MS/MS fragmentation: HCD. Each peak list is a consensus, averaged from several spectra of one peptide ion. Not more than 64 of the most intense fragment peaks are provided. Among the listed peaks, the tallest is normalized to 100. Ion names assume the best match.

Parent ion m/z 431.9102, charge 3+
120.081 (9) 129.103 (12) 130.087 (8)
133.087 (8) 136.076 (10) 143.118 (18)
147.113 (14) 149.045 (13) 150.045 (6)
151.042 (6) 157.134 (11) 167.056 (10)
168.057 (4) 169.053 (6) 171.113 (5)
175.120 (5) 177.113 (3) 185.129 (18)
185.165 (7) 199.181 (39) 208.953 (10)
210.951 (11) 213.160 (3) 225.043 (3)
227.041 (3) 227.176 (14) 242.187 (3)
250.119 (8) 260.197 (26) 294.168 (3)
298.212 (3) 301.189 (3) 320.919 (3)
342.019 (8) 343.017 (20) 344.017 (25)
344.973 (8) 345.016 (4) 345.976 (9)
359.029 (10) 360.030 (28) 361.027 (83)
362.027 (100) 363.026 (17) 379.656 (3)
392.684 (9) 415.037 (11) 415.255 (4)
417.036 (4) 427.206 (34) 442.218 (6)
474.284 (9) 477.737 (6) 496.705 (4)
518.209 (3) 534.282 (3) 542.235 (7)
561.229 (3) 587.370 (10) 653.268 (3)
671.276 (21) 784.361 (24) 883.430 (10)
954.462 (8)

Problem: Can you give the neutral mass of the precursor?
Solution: Mass (neutral) 1292.709 Da, computed as (m/z − 1.00728) × 3.

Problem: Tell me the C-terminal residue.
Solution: D, aspartate.

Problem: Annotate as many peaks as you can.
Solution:
* 199.181 = a2
* 227.176 = b2
* 298.212 = int LLA
* 392.684 = y6^2+
* 427.206 = y3
* 442.218 = y7^2+
* 477.737 = y8^2+
* 534.282 = y9^2+
* 542.235 = y4
* 653.268 = y5-H2O
* 671.276 = y5
* 784.361 = y6
* 883.430 = y7
* 954.462 = y8

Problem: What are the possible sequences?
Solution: LLLAVIEDHRD, 0.99

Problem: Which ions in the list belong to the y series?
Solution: y3, y4, y5, y6, y7, y8 and y9.

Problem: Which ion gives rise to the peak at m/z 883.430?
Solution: m/z 883.430 is identified as y7, representing the last 7 residues (VIEDHRD), charge 1+.

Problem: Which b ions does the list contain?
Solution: b2.